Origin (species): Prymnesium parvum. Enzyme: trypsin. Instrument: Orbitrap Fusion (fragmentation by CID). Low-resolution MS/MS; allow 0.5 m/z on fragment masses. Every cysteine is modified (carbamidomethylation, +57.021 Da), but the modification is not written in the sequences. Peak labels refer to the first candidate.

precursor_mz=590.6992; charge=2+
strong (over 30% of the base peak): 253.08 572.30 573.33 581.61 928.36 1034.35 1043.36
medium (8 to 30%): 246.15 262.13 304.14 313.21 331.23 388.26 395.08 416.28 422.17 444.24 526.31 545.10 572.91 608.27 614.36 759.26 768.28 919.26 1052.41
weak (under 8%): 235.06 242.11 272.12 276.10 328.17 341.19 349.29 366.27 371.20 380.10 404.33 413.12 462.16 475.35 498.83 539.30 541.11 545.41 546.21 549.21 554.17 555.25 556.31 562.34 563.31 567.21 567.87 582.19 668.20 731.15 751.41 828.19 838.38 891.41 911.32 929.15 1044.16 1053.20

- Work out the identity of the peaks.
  [(262.13, "y2+ +DK"), (422.17, "y3+ +C"), (608.27, "y4+ +W"), (768.28, "y5+ +C"), (928.36, "y6+ +C"), (1043.36, "y7+ +D"), (253.08, "b2+ +HD"), (413.12, "b3+ +C"), (759.26, "b5+ +CW"), (919.26, "b6+ +C"), (1034.35, "b7+ +D"), (911.32, "y6-NH3+"), (235.06, "b2-H2O+"), (395.08, "b3-H2O+"), (581.61, "p-H2O++")]

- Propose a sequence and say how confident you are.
  HDCCWCDK, 99%

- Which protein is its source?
  GH16 domain-containing protein (AB1Y20_021127, A0AB34JIR1), residues 11 to 18.

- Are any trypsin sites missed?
  None present.

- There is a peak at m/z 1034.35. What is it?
  m/z 1034.35, ion b7+, the first 7 residues (HDCCWCD), charge 1+.